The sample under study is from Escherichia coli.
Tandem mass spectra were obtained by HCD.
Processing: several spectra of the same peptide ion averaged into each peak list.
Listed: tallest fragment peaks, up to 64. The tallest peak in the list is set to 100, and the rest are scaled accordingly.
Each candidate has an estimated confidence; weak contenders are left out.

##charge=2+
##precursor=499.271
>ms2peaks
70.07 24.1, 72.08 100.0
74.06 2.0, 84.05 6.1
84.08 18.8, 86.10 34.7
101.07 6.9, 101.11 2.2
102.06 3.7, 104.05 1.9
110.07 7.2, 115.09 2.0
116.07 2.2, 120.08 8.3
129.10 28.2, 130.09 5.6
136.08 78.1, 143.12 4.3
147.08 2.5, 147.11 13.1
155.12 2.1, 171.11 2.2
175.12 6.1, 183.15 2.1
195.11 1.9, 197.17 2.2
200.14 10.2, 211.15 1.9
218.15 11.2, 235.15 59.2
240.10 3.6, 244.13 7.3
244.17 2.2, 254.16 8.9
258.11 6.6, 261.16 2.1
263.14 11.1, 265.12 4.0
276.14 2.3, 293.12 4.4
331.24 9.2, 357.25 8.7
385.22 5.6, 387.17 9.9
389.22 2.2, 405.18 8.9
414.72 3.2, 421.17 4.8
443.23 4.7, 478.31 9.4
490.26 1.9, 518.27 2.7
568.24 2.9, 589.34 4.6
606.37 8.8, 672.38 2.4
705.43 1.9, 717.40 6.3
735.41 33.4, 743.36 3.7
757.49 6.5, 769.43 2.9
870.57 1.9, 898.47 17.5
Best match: VYEQFLAK 0.99
PTMs: none; Chemical formula: C48H72N10O13; Order taken from the database: none
What each peak is: 147.11 is y1, 218.15 is y2, 331.24 is y3, 478.31 is y4, 606.37 is y5, 735.41 is y6, 898.47 is y7, 263.14 is b2, 129.10 is y1-H2O, 130.09 is y1-NH3, 200.14 is y2-H2O, 589.34 is y5-NH3, 717.40 is y6-H2O, 235.15 is a2, 240.10 is int EQ-H2O, 258.11 is int EQ, 261.16 is int FL, 265.12 is int YE-CO, 276.14 is int QF, 293.12 is int YE, 387.17 is int EQF-H2O, 389.22 is int QFL, 405.18 is int EQF, 421.17 is int YEQ, 518.27 is int EQFL, 568.24 is int YEQF, 72.08 is imm. V, 84.05 is imm. E-H2O, 84.08 is imm. K-NH3, 86.10 is imm. L/I, 101.07 is imm. Q, 101.11 is imm. K, 102.06 is imm. E, 120.08 is imm. F, 136.08 is imm. Y